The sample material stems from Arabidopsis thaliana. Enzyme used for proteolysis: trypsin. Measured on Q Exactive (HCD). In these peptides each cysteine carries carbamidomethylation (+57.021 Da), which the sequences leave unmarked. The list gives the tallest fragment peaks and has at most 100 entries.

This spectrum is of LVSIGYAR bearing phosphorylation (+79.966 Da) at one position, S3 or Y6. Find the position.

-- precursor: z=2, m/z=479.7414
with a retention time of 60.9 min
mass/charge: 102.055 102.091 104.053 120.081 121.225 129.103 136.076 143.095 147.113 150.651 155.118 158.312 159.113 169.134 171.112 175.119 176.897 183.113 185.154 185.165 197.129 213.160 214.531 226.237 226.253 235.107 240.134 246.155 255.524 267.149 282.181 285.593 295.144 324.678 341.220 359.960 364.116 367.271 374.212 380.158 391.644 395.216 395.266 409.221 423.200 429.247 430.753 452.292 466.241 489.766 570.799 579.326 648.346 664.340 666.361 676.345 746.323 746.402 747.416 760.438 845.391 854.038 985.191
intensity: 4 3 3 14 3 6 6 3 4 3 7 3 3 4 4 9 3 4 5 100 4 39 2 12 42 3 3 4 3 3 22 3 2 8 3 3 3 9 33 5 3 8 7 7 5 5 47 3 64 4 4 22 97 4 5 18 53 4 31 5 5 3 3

The peptide is LVS(+79.97)IGYAR, with the modification on S3. Modification at S3 explains y3 at 409.221, y4 at 466.241 and y5 at 579.326; modification at Y6 does not.

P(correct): 0.99
Fragment matches: 175.119: y1 +R, 246.155: y2 +A, 409.221: y3 +Y, 466.241: y4 +G, 579.326: y5 +I, 746.323: y6 +S(+79.97), 845.391: y7 +V, 423.200: y7++, 213.160: b2 +LV, 380.158: b3 +S(+79.97), 648.346: y6-H3PO4, 324.678: y6-H3PO4++, 747.416: y7-H3PO4, 374.212: y7-H3PO4++, 282.181: b3-H3PO4, 395.266: b4-H3PO4, 452.292: b5-H3PO4, 185.165: a2, 430.753: p-H3PO4++, 171.112: internal IG, 235.107: internal YA, 136.076: immonium Y